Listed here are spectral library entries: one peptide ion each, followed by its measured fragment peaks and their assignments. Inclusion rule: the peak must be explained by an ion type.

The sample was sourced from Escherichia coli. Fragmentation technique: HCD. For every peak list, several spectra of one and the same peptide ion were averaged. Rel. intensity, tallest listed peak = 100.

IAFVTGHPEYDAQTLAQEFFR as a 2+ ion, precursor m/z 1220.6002
mz 175.1189 abund 14 = y1;
mz 185.1284 abund 11 = b2;
mz 195.0878 abund 6 = int. GH;
mz 201.1232 abund 3 = int. VT;
mz 235.1191 abund 5 = int. HP;
mz 296.1351 abund 11 = int. TGH;
mz 318.1813 abund 3 = int. AFV;
mz 322.1870 abund 5 = y2;
mz 332.1966 abund 29 = b3;
mz 348.1921 abund 3 = int. FVT;
mz 395.2033 abund 5 = int. VTGH;
mz 403.2704 abund 7 = a4;
mz 419.2295 abund 3 = int. AFVT;
mz 431.2658 abund 7 = b4;
mz 469.2554 abund 13 = y3;
mz 532.3138 abund 5 = b5;
mz 561.3402 abund 5 = a6;
mz 571.3249 abund 7 = b6-H2O;
mz 589.3350 abund 13 = b6;
mz 598.2976 abund 7 = y4;
mz 698.3980 abund 84 = a7;
mz 708.3822 abund 6 = b7-H2O;
mz 726.3923 abund 100 = b7;
mz 797.3923 abund 18 = y6;
mz 823.4484 abund 3 = b8;
mz 910.4786 abund 9 = y7;
mz 917.4310 abund 14 = y15-H2O²⁺;
mz 926.4364 abund 18 = y15²⁺;
mz 952.4879 abund 9 = b9;
mz 954.9461 abund 11 = y16²⁺;
mz 1005.4711 abund 18 = y17²⁺;
mz 1011.5250 abund 13 = y8;
mz 1055.0061 abund 10 = y18²⁺;
mz 1087.5620 abund 3 = a10;
mz 1115.5544 abund 6 = b10;
mz 1128.5406 abund 14 = y19²⁺;
mz 1139.5850 abund 9 = y9;
mz 1164.0604 abund 6 = y20²⁺;
mz 1210.6219 abund 45 = y10;
mz 1212.0879 abund 21 = precursor-NH3²⁺;
mz 1230.5785 abund 17 = b11;
mz 1301.6217 abund 4 = b12;
mz 1325.6488 abund 16 = y11;
mz 1429.6763 abund 6 = b13;
mz 1488.7134 abund 19 = y12;
mz 1617.7656 abund 13 = y13;
mz 1643.8081 abund 5 = b15;
mz 1842.8982 abund 3 = b17;
mz 1851.8701 abund 11 = y15;
mz 1908.8931 abund 20 = y16;
mz 1971.9624 abund 3 = b18;
mz 2009.9507 abund 19 = y17
Confidence: 99%

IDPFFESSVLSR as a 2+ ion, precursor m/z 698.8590
mz 175.1190 abund 4 = y1;
mz 185.0930 abund 3 = int. DP-CO;
mz 201.1234 abund 9 = a2;
mz 213.0865 abund 4 = int. DP;
mz 217.1336 abund 48 = int. PF-CO;
mz 229.1183 abund 11 = b2;
mz 245.1284 abund 37 = int. PF;
mz 262.1509 abund 7 = y2;
mz 267.1503 abund 3 = int. FF-CO;
mz 277.1191 abund 3 = int. FE;
mz 295.1450 abund 3 = int. FF;
mz 326.1703 abund 4 = b3;
mz 360.1555 abund 8 = int. DPF;
mz 375.2352 abund 7 = y3;
mz 392.1974 abund 11 = int. PFF;
mz 424.1882 abund 2 = int. FFE;
mz 445.2438 abund 2 = a4;
mz 473.2408 abund 3 = b4;
mz 474.3056 abund 4 = y4;
mz 507.2261 abund 2 = int. DPFF;
mz 521.2404 abund 8 = int. PFFE;
mz 536.2791 abund 3 = y9²⁺;
mz 561.3351 abund 10 = y5;
mz 575.7972 abund 4 = y10-H2O²⁺;
mz 584.8035 abund 100 = y10²⁺;
mz 608.2744 abund 3 = int. PFFES;
mz 620.3066 abund 4 = b5;
mz 642.3181 abund 6 = y11²⁺;
mz 648.3676 abund 38 = y6;
mz 649.3810 abund 7 = y6 M+1;
mz 759.3999 abund 2 = y7-H2O;
mz 777.4098 abund 49 = y7;
mz 906.4661 abund 2 = y8-H2O;
mz 907.4666 abund 3 = y8-H2O M+1;
mz 924.4782 abund 94 = y8;
mz 1071.5474 abund 31 = y9;
mz 1168.5995 abund 30 = y10;
mz 1283.6281 abund 5 = y11
Confidence: 99%

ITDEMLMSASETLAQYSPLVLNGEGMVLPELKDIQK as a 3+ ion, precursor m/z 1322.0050
mz 275.1710 abund 6 = y2;
mz 312.1557 abund 6 = b3-H2O;
mz 330.1680 abund 8 = b3;
mz 346.1249 abund 16 = int. TDE;
mz 374.1739 abund 7 = int. EML;
mz 376.1176 abund 15 = int. DEM;
mz 388.2558 abund 8 = y3;
mz 431.2136 abund 6 = a4;
mz 459.2090 abund 17 = b4;
mz 477.1642 abund 21 = int. TDEM;
mz 503.2833 abund 13 = y4;
mz 562.2535 abund 8 = a5;
mz 572.2368 abund 11 = b5-H2O;
mz 590.2487 abund 43 = b5;
mz 631.3783 abund 10 = y5;
mz 675.3417 abund 11 = a6;
mz 685.3189 abund 8 = b6-H2O;
mz 703.3326 abund 22 = b6;
mz 744.4617 abund 10 = y6;
mz 834.3724 abund 11 = b7;
mz 892.4821 abund 9 = y16²⁺;
mz 970.5590 abund 100 = y8;
mz 1047.0861 abund 19 = y19²⁺;
mz 1083.6458 abund 37 = y9;
mz 1090.5984 abund 14 = y20²⁺;
mz 1172.1370 abund 9 = y21²⁺;
mz 1182.7048 abund 13 = y10;
mz 1227.6495 abund 10 = y22-NH3²⁺;
mz 1271.6758 abund 15 = y23²⁺;
mz 1370.7657 abund 22 = y12;
mz 1378.7351 abund 11 = y25²⁺;
mz 1486.7686 abund 18 = y27²⁺;
mz 1522.2976 abund 11 = y28²⁺;
mz 1556.8354 abund 23 = y14;
mz 1557.8152 abund 22 = y14 M+1;
mz 1558.7994 abund 10 = y14 M+2;
mz 1565.8077 abund 20 = y29²⁺;
mz 1622.8055 abund 8 = y30-NH3²⁺;
mz 1631.3243 abund 14 = y30²⁺;
mz 1670.8727 abund 23 = y15;
mz 1783.9644 abund 29 = y16;
mz 1883.0050 abund 9 = y17;
mz 2093.1658 abund 26 = y19;
mz 2180.1868 abund 15 = y20
Confidence: 99%